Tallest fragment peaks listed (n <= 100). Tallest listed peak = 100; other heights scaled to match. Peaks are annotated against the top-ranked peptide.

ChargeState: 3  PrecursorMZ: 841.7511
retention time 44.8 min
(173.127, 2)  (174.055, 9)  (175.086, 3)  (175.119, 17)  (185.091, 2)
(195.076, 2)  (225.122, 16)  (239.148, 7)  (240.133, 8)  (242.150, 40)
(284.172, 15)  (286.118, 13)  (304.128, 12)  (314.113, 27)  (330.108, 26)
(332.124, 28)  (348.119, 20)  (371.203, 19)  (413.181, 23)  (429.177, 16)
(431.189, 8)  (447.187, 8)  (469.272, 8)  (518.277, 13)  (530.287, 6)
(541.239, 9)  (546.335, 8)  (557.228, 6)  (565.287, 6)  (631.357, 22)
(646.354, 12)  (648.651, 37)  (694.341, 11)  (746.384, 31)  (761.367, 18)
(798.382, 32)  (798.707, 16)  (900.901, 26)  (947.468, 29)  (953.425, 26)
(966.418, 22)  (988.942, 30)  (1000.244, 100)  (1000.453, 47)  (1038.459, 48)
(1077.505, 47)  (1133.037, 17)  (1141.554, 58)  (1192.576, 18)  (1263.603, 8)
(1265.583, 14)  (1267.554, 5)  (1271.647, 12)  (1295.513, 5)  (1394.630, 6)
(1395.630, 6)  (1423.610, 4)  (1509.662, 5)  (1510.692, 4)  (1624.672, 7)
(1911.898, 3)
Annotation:
mz,ion
284.172,y_2
371.203,y_3
518.277,y_4
631.357,y_5
746.384,y_6
1077.505,y_18^2
1141.554,y_19^2
761.367,y_19^3
242.150,b_2
694.341,b_12^2
1133.037,y_19-NH3^2
225.122,b_2-NH3
Shortlist:
1. IQKGESKKDDEENYLDLFSHK (confidence 99%)
Mods: none | Chemical formula: C110H171N29O39 | Calculated mass: 2522.2289 Da | Error: +1.0 ppm | Share of listed intensity explained: 28% | Cleavages seen: 8 of 20 | Species: Mus musculus | Order not fixed by the main ion series: I1-Q2, G4-E12, N13-L15, H20-K21

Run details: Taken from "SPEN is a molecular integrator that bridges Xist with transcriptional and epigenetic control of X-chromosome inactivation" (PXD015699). This sample is of Mus musculus origin. Conditions of this sample: material: nuclear extract; extract: GFP-trap immunoprecipitate. Proteolytic enzyme: trypsin. The spectra come from Q Exactive HF-X, and fragmentation was by HCD.